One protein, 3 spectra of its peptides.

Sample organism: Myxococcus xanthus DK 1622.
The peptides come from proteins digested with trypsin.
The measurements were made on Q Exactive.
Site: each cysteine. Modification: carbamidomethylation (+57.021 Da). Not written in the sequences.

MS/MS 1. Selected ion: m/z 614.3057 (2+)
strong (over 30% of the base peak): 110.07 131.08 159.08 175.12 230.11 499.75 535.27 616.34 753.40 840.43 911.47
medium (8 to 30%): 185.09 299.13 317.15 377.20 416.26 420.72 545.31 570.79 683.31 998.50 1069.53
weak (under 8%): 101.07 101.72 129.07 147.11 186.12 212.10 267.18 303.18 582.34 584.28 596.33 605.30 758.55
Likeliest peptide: SAASASHAELQR (confidence 99%)
Fragment matches:
175.12 → y1
303.18 → y2
416.26 → y3
545.31 → y4
616.34 → y5
753.40 → y6
377.20 → y6++
840.43 → y7
420.72 → y7++
911.47 → y8
998.50 → y9
499.75 → y9++
1069.53 → y10
535.27 → y10++
570.79 → y11++
159.08 → b2
230.11 → b3
317.15 → b4
683.31 → b8
212.10 → b3-H2O
299.13 → b4-H2O
131.08 → a2
605.30 → precursor-H2O++
101.07 → Imm-Q
110.07 → Imm-H

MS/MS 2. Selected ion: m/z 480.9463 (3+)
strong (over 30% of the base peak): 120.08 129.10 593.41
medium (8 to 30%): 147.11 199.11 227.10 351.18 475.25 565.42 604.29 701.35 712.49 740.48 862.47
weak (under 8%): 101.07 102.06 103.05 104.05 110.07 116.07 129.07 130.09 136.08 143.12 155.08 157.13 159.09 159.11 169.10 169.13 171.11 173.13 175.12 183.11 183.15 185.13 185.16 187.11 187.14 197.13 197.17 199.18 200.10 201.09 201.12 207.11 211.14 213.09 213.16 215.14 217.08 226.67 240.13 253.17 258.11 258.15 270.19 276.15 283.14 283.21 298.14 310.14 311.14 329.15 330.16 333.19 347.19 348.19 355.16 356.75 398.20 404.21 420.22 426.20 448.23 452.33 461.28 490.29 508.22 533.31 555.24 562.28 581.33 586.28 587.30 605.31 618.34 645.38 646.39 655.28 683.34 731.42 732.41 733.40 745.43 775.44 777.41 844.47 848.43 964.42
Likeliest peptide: LRPLLFPEAGAEK (confidence 99%)
Fragment matches:
147.11 → y1
276.15 → y2
347.19 → y3
404.21 → y4
475.25 → y5
604.29 → y6
701.35 → y7
351.18 → y7++
270.19 → b2
593.41 → b5
740.48 → b6
129.10 → y1-H2O
130.09 → y1-NH3
258.15 → y2-H2O
330.16 → y3-NH3
586.28 → y6-H2O
683.34 → y7-H2O
253.17 → b2-NH3
175.12 → b3-H2O++
565.42 → a5
712.49 → a6
101.07 → internal-AG-CO
129.07 → internal-AG
183.15 → internal-PL-CO
199.11 → internal-PE-CO
200.10 → internal-AGA
201.09 → internal-EA
211.14 → internal-PL
227.10 → internal-PE
258.11 → internal-EAG
298.14 → internal-PEA
329.15 → internal-EAGA
355.16 → internal-PEAG
426.20 → internal-PEAGA
555.24 → internal-PEAGAE
102.06 → Imm-E
120.08 → Imm-F
Probable second peptide in the scan: VSELLSWK, 2+, precursor 481.27. Ions: b2 187.11, y2 333.19, y3 420.22, y4 533.31, y5 646.39, y6 775.44, y7 862.47

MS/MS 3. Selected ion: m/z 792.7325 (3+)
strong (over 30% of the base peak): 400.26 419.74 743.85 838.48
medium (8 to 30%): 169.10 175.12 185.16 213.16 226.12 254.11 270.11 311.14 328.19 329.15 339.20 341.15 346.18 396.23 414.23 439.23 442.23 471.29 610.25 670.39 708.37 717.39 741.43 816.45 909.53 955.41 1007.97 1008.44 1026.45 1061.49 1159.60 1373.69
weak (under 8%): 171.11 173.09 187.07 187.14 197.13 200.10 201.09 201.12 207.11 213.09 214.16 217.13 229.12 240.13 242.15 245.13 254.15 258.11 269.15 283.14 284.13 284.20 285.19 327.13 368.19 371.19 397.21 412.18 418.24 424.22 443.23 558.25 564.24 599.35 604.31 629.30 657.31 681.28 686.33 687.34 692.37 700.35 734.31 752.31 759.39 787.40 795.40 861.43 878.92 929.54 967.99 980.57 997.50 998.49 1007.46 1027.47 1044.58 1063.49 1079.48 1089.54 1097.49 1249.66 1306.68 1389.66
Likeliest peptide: EAAGIPFTPDAGPGDAAPAAQAPGVK (confidence 99%)
Fragment matches:
400.26 → y4
471.29 → y5
599.35 → y6
670.39 → y7
741.43 → y8
838.48 → y9
419.74 → y9++
909.53 → y10
980.57 → y11
1249.66 → y14
1306.68 → y15
795.40 → y18++
967.99 → y21++
201.09 → b2
329.15 → b4
442.23 → b5
787.40 → b8
285.19 → y3-H2O
254.11 → b3-H2O
311.14 → b4-H2O
424.22 → b5-H2O
173.09 → a2
414.23 → a5
200.10 → internal-AAG
226.12 → internal-AGP
240.13 → internal-AAP
242.15 → internal-AGI
254.15 → internal-PGV
258.11 → internal-DAA
270.11 → internal-PGD
283.14 → internal-AGPG
284.13 → internal-PDA
327.13 → internal-GPGD
339.20 → internal-AGIP
341.15 → internal-PDAG
346.18 → internal-PFT
368.19 → internal-PAAQ
412.18 → internal-PGDAA
439.23 → internal-PAAQA
443.23 → internal-PFTP
Probable second peptide in the scan: VLDVDDLVIADKDR, 2+, precursor 793.43. Ions: y1 175.12, b2 213.16, y3 418.24, y5 604.31, b6 657.31, y6 717.39, y7 816.45, y8 929.54, y10 1159.60, y12 1373.69

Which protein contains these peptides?
Polyketide/non-ribosomal peptide synthetase (MXAN_2798, Q1D8K8).